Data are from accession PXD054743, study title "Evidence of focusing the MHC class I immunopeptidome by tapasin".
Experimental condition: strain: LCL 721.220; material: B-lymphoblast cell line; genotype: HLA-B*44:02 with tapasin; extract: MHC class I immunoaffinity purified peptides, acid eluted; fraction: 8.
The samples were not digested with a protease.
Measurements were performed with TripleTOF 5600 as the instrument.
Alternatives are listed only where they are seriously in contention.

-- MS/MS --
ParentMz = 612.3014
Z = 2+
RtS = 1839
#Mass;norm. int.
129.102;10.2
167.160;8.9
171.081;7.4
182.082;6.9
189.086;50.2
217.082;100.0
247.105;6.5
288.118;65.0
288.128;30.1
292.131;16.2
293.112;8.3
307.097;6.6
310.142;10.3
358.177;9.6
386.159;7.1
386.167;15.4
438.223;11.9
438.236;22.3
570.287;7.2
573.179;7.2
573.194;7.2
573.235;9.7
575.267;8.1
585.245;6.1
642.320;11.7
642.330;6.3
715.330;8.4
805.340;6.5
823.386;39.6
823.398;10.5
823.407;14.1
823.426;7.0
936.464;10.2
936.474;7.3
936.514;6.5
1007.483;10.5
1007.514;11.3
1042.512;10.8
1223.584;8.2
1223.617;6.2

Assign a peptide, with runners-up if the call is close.
SEALGDNVKQY (99%)

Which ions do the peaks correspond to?
182.082 = y1, 189.086 = a2, 217.082 = b2, 288.118 = b3, 292.131 = y2-H2O, 293.112 = y2-NH3, 310.142 = y2, 386.167 = internal-GDNV, 438.236 = y3, 823.398 = y7, 936.474 = y8, 1007.514 = y9, 1042.512 = b10, 1223.584 = parent

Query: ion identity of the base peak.
Identity of m/z 217.082: b2 - the first 2 residues (SE), charge 1+.

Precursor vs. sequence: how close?
We calculate m/z 612.2988, so the error is +4.3 ppm.

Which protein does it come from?
Transcriptional adapter 1 (TADA1, Q96BN2), residues 16 to 26.

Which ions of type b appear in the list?
b2, b3 and b10.